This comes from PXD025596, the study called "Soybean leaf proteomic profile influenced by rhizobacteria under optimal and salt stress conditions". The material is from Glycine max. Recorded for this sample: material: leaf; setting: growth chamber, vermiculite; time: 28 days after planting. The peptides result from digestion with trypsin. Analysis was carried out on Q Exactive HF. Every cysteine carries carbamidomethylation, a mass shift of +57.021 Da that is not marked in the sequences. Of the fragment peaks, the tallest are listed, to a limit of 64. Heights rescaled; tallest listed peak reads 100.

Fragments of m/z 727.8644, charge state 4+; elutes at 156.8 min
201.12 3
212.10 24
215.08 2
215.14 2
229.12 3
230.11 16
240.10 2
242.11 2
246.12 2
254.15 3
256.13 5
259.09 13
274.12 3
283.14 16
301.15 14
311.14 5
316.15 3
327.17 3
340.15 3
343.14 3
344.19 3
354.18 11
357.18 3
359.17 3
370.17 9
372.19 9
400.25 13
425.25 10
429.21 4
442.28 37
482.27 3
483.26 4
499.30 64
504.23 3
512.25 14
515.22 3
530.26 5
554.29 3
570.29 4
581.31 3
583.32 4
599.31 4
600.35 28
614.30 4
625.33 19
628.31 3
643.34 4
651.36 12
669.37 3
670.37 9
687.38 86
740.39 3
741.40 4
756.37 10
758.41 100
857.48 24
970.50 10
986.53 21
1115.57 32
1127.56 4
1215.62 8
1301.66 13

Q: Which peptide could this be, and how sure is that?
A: AASAAGTIMTLSSWATSSVEEVASTGPGIR
Confidence: confident

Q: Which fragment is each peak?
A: 442.28 y4+, 499.30 y5+, 600.35 y6+, 687.38 y7+, 344.19 y7++, 758.41 y8+, 857.48 y9+, 986.53 y10+, 1115.57 y11+, 1301.66 y13+, 230.11 b3+, 301.15 b4+, 372.19 b5+, 429.21 b6+, 530.26 b7+, 643.34 b8+, 425.25 y4-NH3+, 482.27 y5-NH3+, 583.32 y6-NH3+, 669.37 y7-H2O+, 599.31 y12-NH3++, 212.10 b3-H2O+, 283.14 b4-H2O+, 354.18 b5-H2O+, 512.25 b7-H2O+, 625.33 b8-H2O+, 756.37 b9-H2O+, 970.50 b11-H2O+, 201.12 LS internal, 215.14 TI internal, 229.12 VE internal, 246.12 SW-CO internal, 256.13 TGP internal, 259.09 EE internal, 274.12 SW internal, 316.15 SVE internal